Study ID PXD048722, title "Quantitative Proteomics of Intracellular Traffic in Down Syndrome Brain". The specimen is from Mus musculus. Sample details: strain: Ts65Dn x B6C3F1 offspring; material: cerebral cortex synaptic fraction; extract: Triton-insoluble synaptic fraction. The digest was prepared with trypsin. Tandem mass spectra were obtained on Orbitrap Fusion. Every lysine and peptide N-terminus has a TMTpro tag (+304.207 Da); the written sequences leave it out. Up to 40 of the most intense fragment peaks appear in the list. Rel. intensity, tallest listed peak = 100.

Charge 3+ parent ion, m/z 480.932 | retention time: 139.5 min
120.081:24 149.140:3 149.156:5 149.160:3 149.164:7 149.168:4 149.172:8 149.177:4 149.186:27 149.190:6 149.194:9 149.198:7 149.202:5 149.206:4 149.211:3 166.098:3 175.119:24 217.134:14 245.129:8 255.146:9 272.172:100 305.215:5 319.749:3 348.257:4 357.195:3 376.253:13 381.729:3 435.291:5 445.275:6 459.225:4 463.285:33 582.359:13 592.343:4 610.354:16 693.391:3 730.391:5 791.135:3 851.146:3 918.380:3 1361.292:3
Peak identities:
120.081: imm F
175.119: y1
217.134: internal-PF-CO
245.129: internal-PF
255.146: y2-NH3
272.172: y2
305.215: cleaved tag
348.257: a1
376.253: b1
435.291: a2
445.275: b2-H2O
459.225: internal-PFVD
463.285: b2
582.359: a3
592.343: b3-H2O
610.354: b3
693.391: b4-H2O
730.391: y6
Best hit: ASFTPFVDPR
Match confidence: 0.99
Elemental formula: C61[13C]7H102N14[15N]2O18
Calculated mass: 1439.7734 Da
Matched intensity: 71%
Bond coverage: 6 of 9
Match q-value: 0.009
Source protein: Traf2 and NCK-interacting protein kinase (Tnik, P83510)
Location: 934-943
Species: Mus musculus